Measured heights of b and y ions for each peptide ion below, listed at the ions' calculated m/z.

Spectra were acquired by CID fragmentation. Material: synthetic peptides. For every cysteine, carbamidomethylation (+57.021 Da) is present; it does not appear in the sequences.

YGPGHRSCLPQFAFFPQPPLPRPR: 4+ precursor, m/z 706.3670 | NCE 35
- 272.172 <3> "y2"
- 320.863 <1> "y8+++"
- 334.667 <2> "b6++"
- 353.214 <2> "y9+++"
- 368.235 <2> "y6++"
- 375.166 <4> "b4"
- 375.847 <1> "b10+++"
- 416.761 <18> "y7++"
- 458.198 <4> "b8++"
- 480.791 <2> "y8++"
- 491.235 <2> "b13+++"
- 512.225 <6> "b5"
- 514.740 <30> "b9++"
- 523.961 <2> "y13+++"
- 525.326 <5> "y4"
- 529.317 <41> "y9++"
- 540.258 <2> "b14+++"
- 563.267 <13> "b10++"
- 566.647 <2> "y14+++"
- 589.280 <4> "b15+++"
- 598.998 <85> "y15+++"
- 602.851 <36> "y10++"
- 621.631 <3> "b16+++"
- 627.296 <48> "b11++"
- 636.693 <9> "y16+++"
- 638.410 <4> "y5"
- 664.318 <5> "b17+++"
- 668.326 <6> "b6"
- 676.385 <99> "y11++"
- 690.036 <10> "y17+++"
- 696.668 <3> "b18+++"
- 700.830 <1> "b12++"
- 711.904 <14> "y12++"
- 719.047 <1> "y18+++"
- 729.019 <2> "b19+++"
- 735.462 <7> "y6"
- 736.349 <47> "b13++"
- 755.358 <2> "b7"
- 766.714 <3> "b20+++"
- 771.081 <17> "y19+++"
- 785.438 <100> "y13++"
- 799.065 <3> "b21+++"
- 809.883 <15> "b14++"
- 816.767 <16> "y20+++"
- 832.515 <14> "y7"
- 835.774 <19> "y21+++"
- 849.467 <20> "y14++"
- 851.099 <12> "b22+++"
- 868.125 <19> "y22+++"
- 883.417 <23> "b15++"
- 887.132 <12> "y23+++"
- 897.994 <74> "y15++"
- 915.389 <20> "b8"
- 931.943 <4> "b16++"
- 954.536 <11> "y16++"
- 960.574 <4> "y8"
- 995.973 <7> "b17++"
- 1028.473 <36> "b9"
- 1044.499 <5> "b18++"
- 1057.626 <2> "y9"
- 1078.067 <2> "y18++"
- 1253.584 <1> "b11"

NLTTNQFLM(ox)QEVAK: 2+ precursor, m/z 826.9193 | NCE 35
- 317.218 <8> "y3"
- 329.182 <6> "b3"
- 430.230 <2> "b4"
- 446.261 <14> "y4"
- 544.273 <3> "b5"
- 574.320 <23> "y5"
- 612.308 <8> "y10++"
- 662.832 <8> "y11++"
- 672.331 <13> "b6"
- 713.356 <100> "y12++"
- 721.355 <46> "y6"
- 769.898 <6> "y13++"
- 819.400 <3> "b7"
- 834.439 <24> "y7"
- 932.484 <10> "b8"
- 981.507 <56> "y8"
- 1079.519 <10> "b9"
- 1109.566 <29> "y9"
- 1207.578 <9> "b10"
- 1223.609 <33> "y10"
- 1324.657 <39> "y11"
- 1336.620 <11> "b11"
- 1425.704 <23> "y12"
- 1435.689 <21> "b12"
- 1506.726 <13> "b13"

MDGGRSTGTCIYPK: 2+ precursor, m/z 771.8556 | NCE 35
- 244.166 <11> "y2"
- 407.229 <7> "y3"
- 512.203 <3> "b10++"
- 517.219 <2> "b5"
- 520.313 <1> "y4"
- 568.745 <2> "b11++"
- 648.822 <100> "y12++"
- 650.276 <3> "b12++"
- 680.344 <2> "y5"
- 698.803 <1> "b13++"
- 705.298 <1> "b7"
- 706.335 <2> "y13++"
- 762.320 <11> "b8"
- 838.413 <2> "y7"
- 863.368 <2> "b9"
- 939.460 <1> "y8"
- 1023.398 <4> "b10"
- 1026.492 <3> "y9"
- 1136.482 <16> "b11"
- 1299.546 <53> "b12"

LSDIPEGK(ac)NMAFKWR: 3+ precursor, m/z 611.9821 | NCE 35
- 201.123 <4> "b2"
- 316.150 <17> "b3"
- 429.234 <17> "b4"
- 590.308 <4> "y9++"
- 655.330 <3> "b6"
- 703.356 <100> "y11++"
- 759.898 <11> "y12++"
- 817.411 <54> "y13++"
- 860.927 <21> "y14++"

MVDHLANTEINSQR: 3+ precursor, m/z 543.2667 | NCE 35
- 175.119 <2> "y1"
- 231.116 <4> "b2"
- 252.630 <2> "y4++"
- 303.178 <5> "y2"
- 309.172 <16> "y5++"
- 373.693 <2> "y6++"
- 390.210 <21> "y3"
- 391.187 <7> "b7++"
- 424.217 <8> "y7++"
- 441.711 <14> "b8++"
- 481.239 <8> "y8++"
- 483.202 <16> "b4"
- 504.252 <100> "y4"
- 506.232 <63> "b9++"
- 516.757 <6> "y9++"
- 562.774 <39> "b10++"
- 596.286 <4> "b5"
- 617.337 <77> "y5"
- 619.795 <18> "b11++"
- 641.829 <2> "y11++"
- 663.311 <6> "b12++"
- 667.323 <9> "b6"
- 699.342 <9> "y12++"
- 727.341 <6> "b13++"
- 746.379 <12> "y6"
- 748.876 <3> "y13++"
- 781.366 <11> "b7"
- 847.427 <4> "y7"
- 882.414 <5> "b8"
- 1011.456 <28> "b9"
- 1124.541 <2> "b10"

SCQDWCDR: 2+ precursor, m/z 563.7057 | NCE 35
- 175.119 <4> "y1"
- 248.070 <33> "b2"
- 290.146 <12> "y2"
- 376.129 <7> "b3"
- 440.174 <7> "y6++"
- 450.177 <38> "y3"
- 491.155 <21> "b4"
- 520.190 <16> "y7++"
- 636.256 <34> "y4"
- 677.235 <15> "b5"
- 751.283 <56> "y5"
- 837.265 <7> "b6"
- 879.341 <100> "y6"
- 952.292 <7> "b7"

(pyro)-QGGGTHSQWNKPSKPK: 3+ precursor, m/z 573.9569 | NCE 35
- 226.082 <28> "b3"
- 244.166 <8> "y2"
- 278.676 <4> "y5++"
- 283.104 <1> "b4"
- 342.724 <2> "y6++"
- 372.261 <1> "y3"
- 384.151 <4> "b5"
- 399.745 <3> "y7++"
- 459.293 <3> "y4"
- 461.694 <3> "b9++"
- 492.785 <15> "y8++"
- 518.715 <4> "b10++"
- 521.210 <16> "b6"
- 556.345 <100> "y5"
- 582.763 <2> "b11++"
- 600.330 <23> "y10++"
- 608.242 <6> "b7"
- 631.289 <3> "b12++"
- 668.860 <19> "y11++"
- 674.805 <2> "b13++"
- 684.440 <8> "y6"
- 719.383 <6> "y12++"
- 736.301 <29> "b8"
- 738.853 <49> "b14++"
- 747.894 <2> "y13++"
- 787.379 <12> "b15++"
- 798.483 <5> "y7"
- 922.380 <23> "b9"
- 984.562 <1> "y8"
- 1036.423 <26> "b10"
- 1164.518 <7> "b11"

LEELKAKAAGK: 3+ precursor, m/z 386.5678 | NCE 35
- 147.113 <15> "y1"
- 173.608 <3> "y4++"
- 204.134 <17> "y2"
- 237.655 <18> "y5++"
- 243.134 <23> "b2"
- 273.174 <17> "y6++"
- 275.171 <25> "y3"
- 307.181 <2> "b5++"
- 337.221 <2> "y7++"
- 342.700 <5> "b6++"
- 346.208 <100> "y4"
- 372.177 <23> "b3"
- 406.747 <3> "b7++"
- 442.266 <7> "b8++"
- 458.285 <91> "y9++"
- 474.303 <41> "y5"
- 477.785 <7> "b9++"
- 485.261 <8> "b4"
- 522.806 <13> "y10++"
- 545.341 <33> "y6"
- 613.356 <16> "b5"
- 684.393 <23> "b6"
- 812.488 <2> "b7"
- 883.525 <2> "b8"

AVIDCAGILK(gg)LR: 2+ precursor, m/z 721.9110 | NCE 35
- 284.197 <6> "b3"
- 288.203 <24> "y2"
- 399.224 <7> "b4"
- 407.269 <3> "y6++"
- 442.787 <6> "y7++"
- 522.803 <16> "y8++"
- 530.341 <67> "y3"
- 559.254 <9> "b5"
- 578.313 <5> "b10++"
- 580.316 <27> "y9++"
- 630.292 <26> "b6"
- 634.855 <3> "b11++"
- 636.858 <95> "y10++"
- 643.425 <100> "y4"
- 686.392 <16> "y11++"
- 687.313 <21> "b7"
- 756.509 <21> "y5"
- 800.397 <35> "b8"
- 813.531 <87> "y6"
- 884.568 <41> "y7"
- 913.481 <31> "b9"
- 1044.598 <28> "y8"
- 1155.619 <19> "b10"
- 1159.625 <29> "y9"
- 1268.703 <12> "b11"
- 1272.709 <6> "y10"

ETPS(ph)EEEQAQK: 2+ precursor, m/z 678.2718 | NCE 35
- 346.208 <4> "y3"
- 474.267 <3> "y4"
- 514.700 <17> "y8++"
- 563.227 <100> "y9++"
- 603.310 <5> "y5"
- 613.750 <85> "y10++"
- 624.191 <8> "b5"
- 732.352 <5> "y6"
- 882.276 <2> "b7"
- 1028.393 <1> "y8"
- 1209.431 <2> "b10"

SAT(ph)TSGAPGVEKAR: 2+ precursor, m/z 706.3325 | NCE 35
- 246.156 <3> "y2"
- 340.090 <3> "b3"
- 374.251 <11> "y3"
- 378.722 <5> "y7++"
- 414.240 <2> "y8++"
- 441.138 <1> "b4"
- 442.751 <19> "y9++"
- 486.267 <8> "y10++"
- 503.294 <11> "y4"
- 528.170 <5> "b5"
- 536.791 <66> "y11++"
- 585.192 <2> "b6"
- 602.362 <4> "y5"
- 619.277 <3> "b13++"
- 627.298 <15> "y12++"
- 656.229 <12> "b7"
- 659.383 <5> "y6"
- 662.816 <3> "y13++"
- 753.281 <2> "b8"
- 756.436 <100> "y7"
- 827.473 <12> "y8"
- 884.495 <20> "y9"
- 909.371 <2> "b10"
- 971.527 <29> "y10"
- 1038.414 <1> "b11"
- 1072.575 <9> "y11"
- 1166.509 <1> "b12"
- 1237.546 <4> "b13"

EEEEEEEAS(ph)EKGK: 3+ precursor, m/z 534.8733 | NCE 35
- 166.618 <2> "y3++"
- 204.134 <2> "y2"
- 231.140 <3> "y4++"
- 259.092 <26> "b2"
- 314.639 <20> "y5++"
- 332.229 <3> "y3"
- 350.157 <24> "y6++"
- 388.135 <10> "b3"
- 414.679 <24> "y7++"
- 461.272 <7> "y4"
- 479.200 <58> "y8++"
- 517.178 <94> "b4"
- 543.721 <58> "y9++"
- 608.242 <100> "y10++"
- 628.270 <23> "y5"
- 672.764 <78> "y11++"
- 699.307 <5> "y6"
- 700.243 <3> "b11++"
- 728.754 <4> "b12++"
- 737.285 <3> "y12++"
- 957.392 <3> "y8"